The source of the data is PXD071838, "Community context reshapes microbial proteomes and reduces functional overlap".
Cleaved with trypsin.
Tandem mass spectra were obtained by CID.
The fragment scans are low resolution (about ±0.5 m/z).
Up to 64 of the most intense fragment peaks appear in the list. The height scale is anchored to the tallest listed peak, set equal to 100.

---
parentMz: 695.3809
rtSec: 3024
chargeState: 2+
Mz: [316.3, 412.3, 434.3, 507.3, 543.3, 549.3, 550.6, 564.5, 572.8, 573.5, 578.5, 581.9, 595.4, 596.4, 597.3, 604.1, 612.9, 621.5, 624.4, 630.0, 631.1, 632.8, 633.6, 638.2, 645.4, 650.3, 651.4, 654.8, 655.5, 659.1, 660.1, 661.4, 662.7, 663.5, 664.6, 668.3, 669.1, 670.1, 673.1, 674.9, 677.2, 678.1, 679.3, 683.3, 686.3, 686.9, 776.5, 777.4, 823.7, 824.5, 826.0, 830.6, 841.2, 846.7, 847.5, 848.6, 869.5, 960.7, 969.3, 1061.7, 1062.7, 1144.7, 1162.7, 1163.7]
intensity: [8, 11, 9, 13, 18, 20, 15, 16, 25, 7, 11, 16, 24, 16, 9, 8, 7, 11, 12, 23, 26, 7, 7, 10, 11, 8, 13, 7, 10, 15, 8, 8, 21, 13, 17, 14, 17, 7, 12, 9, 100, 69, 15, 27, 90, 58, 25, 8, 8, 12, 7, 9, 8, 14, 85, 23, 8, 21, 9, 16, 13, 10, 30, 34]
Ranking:
1. INTTLANLDSISK [0.99]
PTMs: none | Elemental formula: C59H104N16O22 | Calculated monoisotopic mass: 1388.7511 Da | Precursor mass error: -2.8 ppm | Matched intensity: 35% | Backbone bonds with an ion: 7 of 12 | Source protein: Putative multiple sugar transport system ATP-binding protein (SAMN02745229_00830, A0A1M5V1Z8) | Precursor neutral mass: 1388.747 Da
Annotated peaks: y4 = 434.3 | y5 = 549.3 | y7 = 776.5 | y8 = 847.5 | y9 = 960.7 | y10 = 1061.7 | y11 = 1162.7 | y11++ = 581.9 | b5 = 543.3 | y6-NH3 = 645.4 | y11-H2O = 1144.7 | b4-H2O = 412.3 | b8-H2O = 823.7 | b8-NH3 = 824.5 | parent-H2O++ = 686.3 | y7 13C = 777.4 | y8 13C = 848.6 | y10 13C = 1062.7